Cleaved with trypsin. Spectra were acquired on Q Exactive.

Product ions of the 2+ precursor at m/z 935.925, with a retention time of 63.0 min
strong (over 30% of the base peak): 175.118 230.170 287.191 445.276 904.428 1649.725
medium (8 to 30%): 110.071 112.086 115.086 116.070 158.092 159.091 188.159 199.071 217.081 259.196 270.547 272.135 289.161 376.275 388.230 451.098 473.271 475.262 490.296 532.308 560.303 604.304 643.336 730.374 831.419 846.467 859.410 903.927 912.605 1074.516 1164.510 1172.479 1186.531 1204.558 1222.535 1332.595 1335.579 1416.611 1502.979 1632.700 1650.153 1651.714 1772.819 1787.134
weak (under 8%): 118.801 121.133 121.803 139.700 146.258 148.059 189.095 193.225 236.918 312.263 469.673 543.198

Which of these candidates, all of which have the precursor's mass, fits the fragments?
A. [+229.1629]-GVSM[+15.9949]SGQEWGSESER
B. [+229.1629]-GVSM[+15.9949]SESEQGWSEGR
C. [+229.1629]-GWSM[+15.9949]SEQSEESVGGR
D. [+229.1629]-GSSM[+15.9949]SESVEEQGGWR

Candidate C: [+229.1629]-GWSM[+15.9949]SEQSEESVGGR. A count of matched b and y ions gives 3 for A, 3 for B, 9 for C and 2 for D.

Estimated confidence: confident
Fragment matches:
| m/z | ion |
|---|---|
| 230.170 | tag ion |
| 287.191 | b(1)+ |
| 445.276 | a(2)+ |
| 175.118 | y(1)+ |
| 158.092 | y(1)-NH3+ |
| 473.271 | b(2)+ |
| 560.303 | b(3)+ |
| 475.262 | y(5)+ |
| 532.308 | a(3)+ |
| 604.304 | y(6)+ |
| 643.336 | b(4)-CH4SO+ |
| 289.161 | y(3)+ |
| 859.410 | b(6)-CH4SO+ |
| 1164.510 | y(11)+ |
| 272.135 | y(3)-NH3+ |
| 388.230 | y(4)+ |
| 112.086 | R-NH3 immonium |
| 259.196 | a(1)+ |
| 903.927 | prec-CH4SO++ |
| 730.374 | b(5)-CH4SO+ |
| 1332.595 | b(10)-CH4SO+ |
| 159.091 | W immonium |